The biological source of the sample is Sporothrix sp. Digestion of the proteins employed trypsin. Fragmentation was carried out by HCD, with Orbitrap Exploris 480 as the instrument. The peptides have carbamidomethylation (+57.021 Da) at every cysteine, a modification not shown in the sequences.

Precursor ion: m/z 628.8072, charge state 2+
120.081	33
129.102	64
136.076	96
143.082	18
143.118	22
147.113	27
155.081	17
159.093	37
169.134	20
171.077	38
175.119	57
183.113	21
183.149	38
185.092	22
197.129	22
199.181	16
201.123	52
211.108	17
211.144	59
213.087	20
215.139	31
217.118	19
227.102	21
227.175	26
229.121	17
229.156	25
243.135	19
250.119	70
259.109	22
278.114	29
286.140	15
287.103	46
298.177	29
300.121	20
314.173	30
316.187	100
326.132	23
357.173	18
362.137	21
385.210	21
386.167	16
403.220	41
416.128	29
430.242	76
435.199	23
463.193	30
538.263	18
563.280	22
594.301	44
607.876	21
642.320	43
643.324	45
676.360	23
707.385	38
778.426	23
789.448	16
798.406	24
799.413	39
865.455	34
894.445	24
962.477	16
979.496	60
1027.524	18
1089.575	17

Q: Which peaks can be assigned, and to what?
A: 136.076 immonium Y, 250.119 a2, 979.496 y9, 175.119 y1, 594.301 y5, 707.385 y6, 865.455 y8, 120.081 immonium F, 278.114 b2, 778.426 y7, 962.477 y9-NH3

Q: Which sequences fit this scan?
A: NYNSALSFANR, 0.99

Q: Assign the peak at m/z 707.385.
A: The peak at m/z 707.385 comes from y6, that is, the last 6 residues (LSFANR), charge 1+.

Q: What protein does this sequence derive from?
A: Coatomer subunit alpha (SEUCBS140593_002617, A0ABP0B881, Sporothrix eucalyptigena), residues 1121 to 1131 (other genes whose proteins hold it: 2).

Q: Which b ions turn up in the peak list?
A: b2.